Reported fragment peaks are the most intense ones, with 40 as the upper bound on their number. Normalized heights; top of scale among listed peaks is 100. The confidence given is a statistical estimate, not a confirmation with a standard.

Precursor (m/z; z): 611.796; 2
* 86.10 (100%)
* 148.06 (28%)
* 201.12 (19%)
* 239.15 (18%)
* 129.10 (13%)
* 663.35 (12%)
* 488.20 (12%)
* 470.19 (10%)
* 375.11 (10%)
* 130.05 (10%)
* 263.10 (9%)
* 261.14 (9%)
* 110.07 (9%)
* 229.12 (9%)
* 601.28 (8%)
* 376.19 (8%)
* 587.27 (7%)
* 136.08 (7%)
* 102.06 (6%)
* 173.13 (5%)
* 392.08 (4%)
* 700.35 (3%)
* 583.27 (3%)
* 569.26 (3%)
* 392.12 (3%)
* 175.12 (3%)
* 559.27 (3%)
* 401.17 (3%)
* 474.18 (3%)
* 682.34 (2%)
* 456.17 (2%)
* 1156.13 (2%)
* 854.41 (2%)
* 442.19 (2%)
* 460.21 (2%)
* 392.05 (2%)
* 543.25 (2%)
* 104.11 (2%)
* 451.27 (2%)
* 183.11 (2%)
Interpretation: VSGDDLLFDIE (confidence 99%)
Molecular formula: C54H83N11O21
Explained intensity: 65%
Bond coverage: 5 of 10
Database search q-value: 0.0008
Ions assigned:
m/z 86.10: imm(L/I)
m/z 102.06: imm(E)
m/z 130.05: y1-H2O
m/z 148.06: y1
m/z 201.12: internal-DL-CO
m/z 229.12: internal-DL
m/z 261.14: y2
m/z 263.10: internal-FD
m/z 375.11: internal-SGDD
m/z 376.19: internal-LFD
m/z 401.17: internal-GDDL
m/z 456.17: b5-H2O
m/z 474.18: b5
m/z 559.27: a6
m/z 569.26: b6-H2O
m/z 587.27: b6
m/z 682.34: b7-H2O
m/z 700.35: b7

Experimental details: The origin of the sample is Schistosoma mansoni. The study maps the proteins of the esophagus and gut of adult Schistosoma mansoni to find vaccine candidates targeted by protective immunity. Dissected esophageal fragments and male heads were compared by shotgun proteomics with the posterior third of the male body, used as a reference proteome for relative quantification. Conditions of this sample: material: esophageal fragment; time: adult, 45 days after mouse infection. Peptides were generated by digestion with trypsin.